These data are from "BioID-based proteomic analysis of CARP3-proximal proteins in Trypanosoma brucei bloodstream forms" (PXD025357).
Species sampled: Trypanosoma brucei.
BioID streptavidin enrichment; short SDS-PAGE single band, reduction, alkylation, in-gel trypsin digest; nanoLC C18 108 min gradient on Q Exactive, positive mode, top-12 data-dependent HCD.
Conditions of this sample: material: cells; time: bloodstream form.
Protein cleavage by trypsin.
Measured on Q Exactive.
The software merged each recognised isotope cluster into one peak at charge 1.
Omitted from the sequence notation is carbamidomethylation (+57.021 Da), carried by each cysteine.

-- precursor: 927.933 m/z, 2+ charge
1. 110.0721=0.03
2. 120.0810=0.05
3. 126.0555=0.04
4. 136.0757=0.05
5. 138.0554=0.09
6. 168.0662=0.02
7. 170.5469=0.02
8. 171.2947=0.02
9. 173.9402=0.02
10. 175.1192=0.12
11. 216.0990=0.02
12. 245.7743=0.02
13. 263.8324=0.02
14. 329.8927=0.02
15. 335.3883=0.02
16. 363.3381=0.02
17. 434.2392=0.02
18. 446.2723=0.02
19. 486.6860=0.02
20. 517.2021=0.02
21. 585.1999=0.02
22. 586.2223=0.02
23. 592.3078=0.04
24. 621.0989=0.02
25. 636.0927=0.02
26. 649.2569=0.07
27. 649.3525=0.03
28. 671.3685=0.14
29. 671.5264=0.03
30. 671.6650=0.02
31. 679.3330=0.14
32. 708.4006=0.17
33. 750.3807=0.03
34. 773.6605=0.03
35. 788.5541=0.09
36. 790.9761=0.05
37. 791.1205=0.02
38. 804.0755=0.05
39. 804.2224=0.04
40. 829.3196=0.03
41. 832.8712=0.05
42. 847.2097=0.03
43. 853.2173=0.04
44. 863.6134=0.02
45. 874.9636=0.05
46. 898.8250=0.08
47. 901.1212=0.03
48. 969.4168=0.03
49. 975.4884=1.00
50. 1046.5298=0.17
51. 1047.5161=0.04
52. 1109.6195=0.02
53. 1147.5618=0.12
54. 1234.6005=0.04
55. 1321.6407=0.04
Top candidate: ASGFGNSSTAPQASGTSATR - 99%
Modifications: none | Elemental formula: C74H119N25O31 | Bond coverage: 11 of 19 | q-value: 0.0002 | Protein's organism: Trypanosoma brucei | Residues whose order the peaks leave open: A1-G3, F4-N6, P11-Q12, G15-T16, S17-T19
Fragment assignments:
175.1192: y1
434.2392: y4
592.3078: y6
679.3330: y7
750.3807: y8
975.4884: y10
1046.5298: y11
1147.5618: y12
1234.6005: y13
1321.6407: y14
216.0990: b3
517.2021: b6-17
120.0810: imm F